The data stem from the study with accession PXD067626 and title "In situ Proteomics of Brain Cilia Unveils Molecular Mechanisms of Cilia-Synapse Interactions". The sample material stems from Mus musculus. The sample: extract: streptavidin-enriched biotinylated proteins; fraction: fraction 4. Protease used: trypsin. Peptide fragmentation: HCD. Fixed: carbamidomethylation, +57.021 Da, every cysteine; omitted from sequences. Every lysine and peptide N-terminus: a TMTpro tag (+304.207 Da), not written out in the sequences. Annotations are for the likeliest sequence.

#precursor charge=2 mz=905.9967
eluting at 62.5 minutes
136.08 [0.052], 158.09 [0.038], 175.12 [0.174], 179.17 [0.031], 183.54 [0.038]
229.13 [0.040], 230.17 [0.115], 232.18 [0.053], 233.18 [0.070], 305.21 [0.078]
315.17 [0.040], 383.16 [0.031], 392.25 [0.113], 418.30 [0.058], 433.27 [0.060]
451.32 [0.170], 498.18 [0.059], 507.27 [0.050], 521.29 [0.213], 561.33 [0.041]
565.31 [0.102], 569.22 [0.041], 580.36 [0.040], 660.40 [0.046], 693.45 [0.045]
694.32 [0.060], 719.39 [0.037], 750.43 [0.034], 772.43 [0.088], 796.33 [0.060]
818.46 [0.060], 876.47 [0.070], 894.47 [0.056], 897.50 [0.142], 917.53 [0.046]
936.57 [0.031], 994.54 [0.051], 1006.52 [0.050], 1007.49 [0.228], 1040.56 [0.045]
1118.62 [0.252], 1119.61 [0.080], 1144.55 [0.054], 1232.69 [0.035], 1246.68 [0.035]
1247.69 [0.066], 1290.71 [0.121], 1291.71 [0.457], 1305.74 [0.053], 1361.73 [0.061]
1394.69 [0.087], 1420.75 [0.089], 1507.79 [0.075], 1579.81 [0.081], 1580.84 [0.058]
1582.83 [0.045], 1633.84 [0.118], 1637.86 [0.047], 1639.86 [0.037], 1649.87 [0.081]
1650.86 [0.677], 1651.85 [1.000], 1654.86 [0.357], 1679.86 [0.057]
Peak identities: 175.12 y1+ +R; 565.31 y5+; 894.47 y8+ +SLE; 1290.71 y12+; 392.25 b1+ +S; 521.29 b2+ +E; 719.39 b4+ +PT; 818.46 b5+ +V; 917.53 b6+ +V; 1246.68 b9+ +SLE; 158.09 y1-NH3+; 229.13 y2-NH3+; 136.08 imm. Y; 305.21 tag ion
Potential peptides:
- SEPTVVSLEYGVAR: firm
Formula: C74[13C]7H132N18[15N]2O26
Calculated monoisotopic mass: 1809.9797 Da
Bond coverage: 7 of 13
Protein: Phosphatidylinositol-3,5-bisphosphate 3-phosphatase MTMR6 (Mtmr6, Q8VE11)
Position in protein: 601-614
Residues the ladder does not order: P3-T4, S7-E9, Y10-A13